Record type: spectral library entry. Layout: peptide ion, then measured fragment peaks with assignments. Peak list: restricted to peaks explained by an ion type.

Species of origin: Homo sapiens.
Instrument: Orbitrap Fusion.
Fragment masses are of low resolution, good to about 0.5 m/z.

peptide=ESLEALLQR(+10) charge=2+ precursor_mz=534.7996
185.09,271 y1
189.09,118 a2
199.09,277 b2-H2O
217.04,151 b2
295.19,114 y2-H2O
312.16,183 b3-H2O
313.14,249 y2
408.26,70 y3-H2O
426.27,470 y3
427.23,69 y3 iso1
441.17,130 b4-H2O
512.18,67 b5-H2O
539.31,482 y4
540.29,121 y4 iso1
592.34,67 y5-H2O
610.39,999 y5
611.38,274 y5 iso1
738.35,49 b7-H2O
739.43,701 y6
740.41,287 y6 iso1
852.51,232 y7
853.47,117 y7 iso1
Posterior probability: 99%

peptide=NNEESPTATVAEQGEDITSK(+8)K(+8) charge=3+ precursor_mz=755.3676
201.09,582 a2
212.03,489 b2-NH3
229.08,747 b2
244.13,262 b4++
341.03,255 b3-NH3
358.06,440 b3
479.29,326 y4
592.36,280 y5
747.00,413 y14++
772.41,230 b7
846.12,589 y16++
889.60,289 y17++
893.44,478 y8
1004.52,229 y9-NH3
1021.44,262 y9
1150.50,560 y10
1151.48,288 y10 iso1
1221.56,999 y11
1222.58,606 y11 iso1
1320.56,412 y12
1321.59,243 y12 iso1
1421.66,301 y13
1422.64,257 y13 iso1
Posterior probability: 99%

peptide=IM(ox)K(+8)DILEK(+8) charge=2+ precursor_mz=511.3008
137.10,999 y1-H2O
155.10,713 y1
244.09,217 b2-NH3
266.15,258 y2-H2O
284.18,275 y2
381.20,211 y6++
397.28,245 y3 or b3
454.91,471 y7++
625.33,454 y5
626.34,205 y5 iso1
761.43,541 y6
762.40,272 y6 iso1
Posterior probability: 99%

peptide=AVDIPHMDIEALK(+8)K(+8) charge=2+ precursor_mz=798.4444
137.15,619 y1-H2O
143.08,181 a2
155.07,199 y1
171.07,270 b2
269.11,119 b3-NH3
286.14,999 b3
291.24,181 y2
371.21,168 a4
551.26,135 y9++
599.21,399 y10++
832.45,241 y7
963.47,230 y8
1100.54,146 y9
1197.57,725 y10
1198.57,472 y10 iso1
Posterior probability: 99%

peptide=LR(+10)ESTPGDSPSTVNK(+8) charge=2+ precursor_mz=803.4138
137.13,667 y1-H2O
155.09,209 y1
252.10,271 a2 or y2-NH3
269.15,609 y2
368.18,137 y3
477.24,156 b9++
569.37,123 a5 or b11++
579.37,113 b5-H2O
597.33,425 b5
653.41,145 y6
740.43,296 y7
794.27,183 parent-H2O++
866.43,999 b8
867.49,327 b8 iso1
953.45,547 b9
954.50,220 b9 iso1
1009.47,191 y10
1010.52,136 y10 iso1
1137.55,123 b11
1220.55,258 b12-H2O
1238.55,223 b12
1239.55,189 b12 iso1
1309.61,353 y13-NH3 or a13
1337.61,308 b13
1338.69,235 b13 iso1
1451.66,121 b14
Posterior probability: 99%